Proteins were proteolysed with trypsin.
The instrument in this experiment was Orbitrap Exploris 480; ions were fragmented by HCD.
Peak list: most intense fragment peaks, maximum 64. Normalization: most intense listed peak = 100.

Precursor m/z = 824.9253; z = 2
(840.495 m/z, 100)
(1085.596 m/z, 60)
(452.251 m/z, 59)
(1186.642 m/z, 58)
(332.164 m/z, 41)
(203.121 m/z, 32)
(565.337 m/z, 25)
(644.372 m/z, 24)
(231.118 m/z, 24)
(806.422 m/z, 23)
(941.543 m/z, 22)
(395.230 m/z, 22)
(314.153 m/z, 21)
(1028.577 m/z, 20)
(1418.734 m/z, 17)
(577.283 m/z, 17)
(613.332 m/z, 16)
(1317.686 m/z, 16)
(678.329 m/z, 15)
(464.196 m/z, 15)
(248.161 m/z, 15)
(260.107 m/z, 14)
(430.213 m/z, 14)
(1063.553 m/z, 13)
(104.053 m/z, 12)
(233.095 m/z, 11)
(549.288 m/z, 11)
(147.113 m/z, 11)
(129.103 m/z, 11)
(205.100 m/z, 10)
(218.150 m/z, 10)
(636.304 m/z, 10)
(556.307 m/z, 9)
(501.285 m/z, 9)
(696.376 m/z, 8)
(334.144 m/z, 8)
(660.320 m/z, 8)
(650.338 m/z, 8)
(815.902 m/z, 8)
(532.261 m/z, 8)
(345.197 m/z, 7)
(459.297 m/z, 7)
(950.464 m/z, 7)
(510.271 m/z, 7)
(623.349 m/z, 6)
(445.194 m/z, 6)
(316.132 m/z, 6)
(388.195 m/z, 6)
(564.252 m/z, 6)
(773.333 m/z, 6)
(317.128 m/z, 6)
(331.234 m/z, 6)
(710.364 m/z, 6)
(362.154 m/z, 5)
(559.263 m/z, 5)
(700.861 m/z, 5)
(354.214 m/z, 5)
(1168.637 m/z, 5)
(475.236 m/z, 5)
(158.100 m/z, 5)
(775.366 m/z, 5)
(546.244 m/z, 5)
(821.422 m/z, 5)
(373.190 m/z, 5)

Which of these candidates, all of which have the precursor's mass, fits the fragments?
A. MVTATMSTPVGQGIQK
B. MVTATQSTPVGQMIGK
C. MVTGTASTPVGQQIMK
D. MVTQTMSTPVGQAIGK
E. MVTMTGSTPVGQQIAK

E fits best.

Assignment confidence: firm, 99%
Labelled peaks:
- 104.053: Imm-M
- 129.103: y1-H2O
- 147.113: y1
- 203.121: a2
- 205.100: int(TM-CO)
- 218.150: y2
- 231.118: b2
- 233.095: int(TM)
- 314.153: b3-H2O
- 316.132: int(TMT-H2O)
- 331.234: y3
- 332.164: b3
- 334.144: int(TMT)
- 445.194: b4-H2O
- 459.297: y4
- 510.271: int(PVGQQ)
- 546.244: b5-H2O
- 564.252: b5
- 623.349: int(PVGQQI)
- 644.372: y6
- 650.338: y13-H2O^2
- 700.861: y14-H2O^2
- 840.495: y8
- 941.543: y9
- 1028.577: y10
- 1085.596: y11
- 1168.637: y12-H2O
- 1186.642: y12
- 1317.686: y13
- 1418.734: y14